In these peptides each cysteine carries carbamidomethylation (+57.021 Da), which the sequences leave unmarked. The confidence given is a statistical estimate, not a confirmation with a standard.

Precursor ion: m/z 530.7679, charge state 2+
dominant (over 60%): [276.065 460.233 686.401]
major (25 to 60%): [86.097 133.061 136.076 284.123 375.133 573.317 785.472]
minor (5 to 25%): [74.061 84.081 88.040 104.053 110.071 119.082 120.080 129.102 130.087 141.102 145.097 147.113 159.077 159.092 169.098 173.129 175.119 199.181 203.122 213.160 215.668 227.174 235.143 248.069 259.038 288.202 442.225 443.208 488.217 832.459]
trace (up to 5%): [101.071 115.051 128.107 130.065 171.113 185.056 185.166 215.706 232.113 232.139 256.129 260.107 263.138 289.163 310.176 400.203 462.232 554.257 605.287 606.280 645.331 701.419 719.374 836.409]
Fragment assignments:
ion	m/z
Imm-L/I	86.10
a1	88.04
Imm-M	104.05
y1	175.12
VL-CO internal	185.17
LL-CO internal	199.18
VL internal	213.16
LL internal	227.17
CV-CO internal	232.11
y2	232.14
a2	248.07
CV internal	260.11
b2	276.07
b3	375.13
y4-H2O	442.23
y4-NH3	443.21
y4	460.23
b4	488.22
y5	573.32
y6	686.40
y7	785.47
Putative peptide: DCVLLPMGR (very high, 99%)
Mods: only the fixed ones
Calculated mass: 1059.5205 Da
Error: +0.7 ppm
Backbone bonds with an ion: 6 of 8
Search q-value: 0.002
Measured neutral mass: 1059.521 Da

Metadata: Protein digestion was performed with trypsin. The peptide ions were fragmented by HCD; the mass spectrometer was Q Exactive HF-X.